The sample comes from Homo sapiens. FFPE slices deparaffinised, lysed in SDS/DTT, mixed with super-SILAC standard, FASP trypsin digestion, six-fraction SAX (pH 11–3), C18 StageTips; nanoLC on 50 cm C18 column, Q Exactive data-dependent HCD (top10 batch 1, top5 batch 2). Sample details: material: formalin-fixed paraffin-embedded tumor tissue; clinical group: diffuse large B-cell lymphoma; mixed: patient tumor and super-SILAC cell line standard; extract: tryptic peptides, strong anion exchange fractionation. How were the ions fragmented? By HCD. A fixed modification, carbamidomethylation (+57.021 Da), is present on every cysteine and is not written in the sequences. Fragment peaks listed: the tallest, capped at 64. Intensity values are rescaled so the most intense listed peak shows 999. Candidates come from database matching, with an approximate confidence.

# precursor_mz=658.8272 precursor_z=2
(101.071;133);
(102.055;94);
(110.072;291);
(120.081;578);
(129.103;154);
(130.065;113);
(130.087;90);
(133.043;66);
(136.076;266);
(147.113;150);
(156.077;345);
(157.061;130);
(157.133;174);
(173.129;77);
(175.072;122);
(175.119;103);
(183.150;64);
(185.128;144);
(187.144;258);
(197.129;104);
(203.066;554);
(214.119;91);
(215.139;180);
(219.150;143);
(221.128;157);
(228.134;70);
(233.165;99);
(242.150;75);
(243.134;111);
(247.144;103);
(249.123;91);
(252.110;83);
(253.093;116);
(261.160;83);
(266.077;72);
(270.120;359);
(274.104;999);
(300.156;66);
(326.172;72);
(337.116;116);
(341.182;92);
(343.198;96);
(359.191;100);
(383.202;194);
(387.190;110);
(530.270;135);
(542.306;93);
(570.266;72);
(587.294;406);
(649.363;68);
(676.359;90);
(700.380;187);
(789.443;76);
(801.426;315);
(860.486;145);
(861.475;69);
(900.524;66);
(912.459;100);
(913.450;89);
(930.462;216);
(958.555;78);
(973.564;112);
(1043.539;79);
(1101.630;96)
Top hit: SDALETLGFLNH (confidence 0.99)
Elemental formula: C58H89N15O20
Explained intensity: 66%
Precursor neutral mass: 1315.640 Da
Residues the ladder does not order: S1-D2
Annotation:
y1+ +H: 156.077
y2+ +N: 270.120
y3+ +L: 383.202
y4+ +F: 530.270
y5+ +G: 587.294
y6+ +L: 700.380
y7+ +T: 801.426
y8+ +E: 930.462
b2+ +SD: 203.066
b3+ +A: 274.104
b4+ +L: 387.190
y2-H2O+: 252.110
y2-NH3+: 253.093
y5-NH3+: 570.266
y8-H2O+: 912.459
y8-NH3+: 913.450
a2+: 175.072
a4+: 359.191
int(AL-CO): 157.133
int(AL): 185.128
int(TL-CO): 187.144
int(TL-H2O): 197.129
int(TL): 215.139
int(LN): 228.134
int(FL-CO): 233.165
int(LE): 243.134
int(FL): 261.160
int(DAL): 300.156
E immonium: 102.055
H immonium: 110.072
F immonium: 120.081